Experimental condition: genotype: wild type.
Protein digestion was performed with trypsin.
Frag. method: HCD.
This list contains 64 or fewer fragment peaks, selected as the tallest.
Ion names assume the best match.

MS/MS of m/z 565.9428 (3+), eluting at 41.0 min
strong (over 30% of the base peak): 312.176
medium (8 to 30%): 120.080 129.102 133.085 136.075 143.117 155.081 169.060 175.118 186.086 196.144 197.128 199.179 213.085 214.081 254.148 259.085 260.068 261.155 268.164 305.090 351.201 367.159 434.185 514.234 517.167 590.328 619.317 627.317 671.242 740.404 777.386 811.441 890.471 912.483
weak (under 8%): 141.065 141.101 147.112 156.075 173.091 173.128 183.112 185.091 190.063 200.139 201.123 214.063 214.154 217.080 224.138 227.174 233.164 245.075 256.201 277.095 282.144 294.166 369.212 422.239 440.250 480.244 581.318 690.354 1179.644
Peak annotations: 312.176: y2+, 175.118: y1+, 627.317: y5+, 305.090: b2+, 514.234: y4+, 912.483: y8+, 740.404: y6+, 811.441: y7+, 268.164: internal-PGL, 367.159: internal-PDPG, 671.242: b6+, 590.328: y11++, 517.167: b4+, 294.166: y2-H2O+, 190.063: a1+, 369.212: internal-PGLT, 480.244: internal-PDPGL, 440.250: internal-PGLTA, 581.318: y11-H2O++, 1179.644: y11+, 277.095: a2+
Proposed sequence: (+57.02)-C(+57.02)SPDPGLTALLSDHR, probability 0.75
Precursor neutral mass: 1694.807 Da